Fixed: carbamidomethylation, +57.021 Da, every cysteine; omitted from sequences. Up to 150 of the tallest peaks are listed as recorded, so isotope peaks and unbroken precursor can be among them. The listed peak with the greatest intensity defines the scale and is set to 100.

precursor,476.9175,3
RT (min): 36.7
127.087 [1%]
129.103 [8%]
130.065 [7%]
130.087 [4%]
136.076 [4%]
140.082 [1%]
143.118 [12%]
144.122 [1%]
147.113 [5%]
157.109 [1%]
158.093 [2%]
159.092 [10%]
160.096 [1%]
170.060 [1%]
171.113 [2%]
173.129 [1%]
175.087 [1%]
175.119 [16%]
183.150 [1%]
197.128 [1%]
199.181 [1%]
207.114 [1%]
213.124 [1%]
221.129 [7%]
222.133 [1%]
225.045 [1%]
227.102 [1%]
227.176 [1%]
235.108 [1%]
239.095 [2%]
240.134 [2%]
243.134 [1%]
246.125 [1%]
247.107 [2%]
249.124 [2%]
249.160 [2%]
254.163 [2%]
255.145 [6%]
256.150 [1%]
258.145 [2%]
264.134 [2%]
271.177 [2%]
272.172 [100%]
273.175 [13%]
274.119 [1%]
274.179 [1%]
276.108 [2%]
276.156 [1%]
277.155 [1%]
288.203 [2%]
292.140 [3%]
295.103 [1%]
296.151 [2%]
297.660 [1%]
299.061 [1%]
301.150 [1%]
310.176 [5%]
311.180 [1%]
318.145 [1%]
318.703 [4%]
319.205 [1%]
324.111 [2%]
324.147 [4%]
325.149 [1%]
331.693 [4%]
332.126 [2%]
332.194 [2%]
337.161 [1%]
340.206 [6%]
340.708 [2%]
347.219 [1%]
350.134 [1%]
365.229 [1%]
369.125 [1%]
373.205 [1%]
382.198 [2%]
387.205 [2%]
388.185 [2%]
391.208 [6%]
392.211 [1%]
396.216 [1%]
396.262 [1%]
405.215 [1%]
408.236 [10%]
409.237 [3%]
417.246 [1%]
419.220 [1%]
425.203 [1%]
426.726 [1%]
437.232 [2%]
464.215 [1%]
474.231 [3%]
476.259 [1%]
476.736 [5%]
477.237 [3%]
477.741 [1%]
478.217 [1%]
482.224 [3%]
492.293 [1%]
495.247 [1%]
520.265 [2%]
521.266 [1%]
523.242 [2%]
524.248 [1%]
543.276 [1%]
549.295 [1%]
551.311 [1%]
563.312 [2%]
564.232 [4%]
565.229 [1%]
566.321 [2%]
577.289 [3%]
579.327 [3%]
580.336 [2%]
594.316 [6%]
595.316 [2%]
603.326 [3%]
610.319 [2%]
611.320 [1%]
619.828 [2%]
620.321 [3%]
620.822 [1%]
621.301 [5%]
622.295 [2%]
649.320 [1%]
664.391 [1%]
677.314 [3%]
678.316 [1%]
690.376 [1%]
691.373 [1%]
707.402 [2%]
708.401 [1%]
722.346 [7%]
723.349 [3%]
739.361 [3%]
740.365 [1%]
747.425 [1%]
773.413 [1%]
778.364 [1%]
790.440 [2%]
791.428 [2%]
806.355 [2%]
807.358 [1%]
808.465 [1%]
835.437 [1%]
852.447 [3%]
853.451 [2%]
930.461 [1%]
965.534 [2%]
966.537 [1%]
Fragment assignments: b2-18(2+) = 127.09, y1-18 = 157.11, y1-17 = 158.09, imm. W = 159.09, imm. W M+1 = 160.10, y1 = 175.12, internal-FS-28 = 207.11, internal-TF-28 = 221.13, internal-TF-28 M+1 = 222.13, internal-FS = 235.11, internal-TF = 249.12, y2-18 = 254.16, y2-17 = 255.15, y2-17 M+1 = 256.15, b2 = 271.18, y2 = 272.17, y2 M+1 = 273.18, y2 M+2 = 274.18, internal-HW-28 = 296.15, b4(2+) = 297.66, internal-HW = 324.15, internal-HW M+1 = 325.15, internal-FSD-18 = 332.13, internal-FSD = 350.13, b3-17 = 391.21, b3-17 M+1 = 392.21, b6-17(2+) = 396.22, b3 = 408.24, b3 M+1 = 409.24, internal-HWI = 437.23, y4 = 474.23, a4 = 566.32, b4-17 = 577.29, b4 = 594.32, b4 M+1 = 595.32, y5 = 621.30, b5-17 = 690.38, b5 = 707.40, b5 M+1 = 708.40, y6 = 722.35, y6 M+1 = 723.35, b6-18 = 790.44, b6-17 = 791.43, y7 = 835.44
Assignment: [+43.0058]-VKHWITFSDPR
Posterior probability: 60%
Could also be: VK[+43.0058]HWITFSDPR (confidence 25%)
The doubt is over which residue is modified.
Protein: Lactase-like protein (LCTL, Q6UWM7); Organism: Homo sapiens

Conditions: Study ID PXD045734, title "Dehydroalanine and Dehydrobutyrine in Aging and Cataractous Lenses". Sample from Homo sapiens. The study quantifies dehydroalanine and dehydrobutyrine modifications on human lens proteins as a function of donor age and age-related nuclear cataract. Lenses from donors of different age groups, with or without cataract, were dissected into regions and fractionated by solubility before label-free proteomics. Recorded for this sample: material: lens fiber cells; extract: urea-insoluble fraction. The peptides result from digestion with trypsin. The mass spectrometer used was Q Exactive, with HCD as the fragmentation method.